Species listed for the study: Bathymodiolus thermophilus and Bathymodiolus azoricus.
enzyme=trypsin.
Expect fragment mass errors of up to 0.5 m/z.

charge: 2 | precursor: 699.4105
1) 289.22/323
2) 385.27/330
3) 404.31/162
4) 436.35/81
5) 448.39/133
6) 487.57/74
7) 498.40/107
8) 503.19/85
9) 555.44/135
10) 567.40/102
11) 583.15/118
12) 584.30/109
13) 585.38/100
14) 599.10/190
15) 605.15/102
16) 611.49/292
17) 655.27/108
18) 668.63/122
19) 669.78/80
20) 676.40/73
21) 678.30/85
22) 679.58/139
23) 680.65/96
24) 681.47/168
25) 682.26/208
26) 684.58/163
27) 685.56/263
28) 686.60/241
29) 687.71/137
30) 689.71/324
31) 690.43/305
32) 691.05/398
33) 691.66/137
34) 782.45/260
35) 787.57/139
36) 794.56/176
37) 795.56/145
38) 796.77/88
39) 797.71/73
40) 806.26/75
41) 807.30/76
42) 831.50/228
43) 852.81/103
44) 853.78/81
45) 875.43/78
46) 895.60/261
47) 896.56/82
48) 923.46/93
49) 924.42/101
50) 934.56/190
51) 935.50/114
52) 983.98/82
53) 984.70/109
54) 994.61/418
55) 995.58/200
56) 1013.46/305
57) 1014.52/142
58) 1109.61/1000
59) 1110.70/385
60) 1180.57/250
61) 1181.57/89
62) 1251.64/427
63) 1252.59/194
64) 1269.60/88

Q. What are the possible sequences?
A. RLDLIGNLVDAAK, probability 99%

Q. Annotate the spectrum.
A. y3 at 289.22, b3 at 385.27, y4 at 404.31, b4 at 498.40, y5 at 503.19, b5 at 611.49, precursor-H2O++ at 690.43, b7 at 782.45, y8 at 787.57, b8 at 895.60, b8 iso1 at 896.56, b9 at 994.61, b9 iso1 at 995.58, y10 at 1013.46, y10 iso1 at 1014.52, b10 at 1109.61, b10 iso1 at 1110.70, b11 at 1180.57, b11 iso1 at 1181.57, b12 at 1251.64, b12 iso1 at 1252.59

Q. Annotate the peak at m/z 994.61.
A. What appears at m/z 994.61 is b9, namely the first 9 residues (RLDLIGNLV), charge 1+.

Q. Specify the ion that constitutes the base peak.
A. The m/z 1109.61 peak is b10, meaning the first 10 residues (RLDLIGNLVD), charge 1+.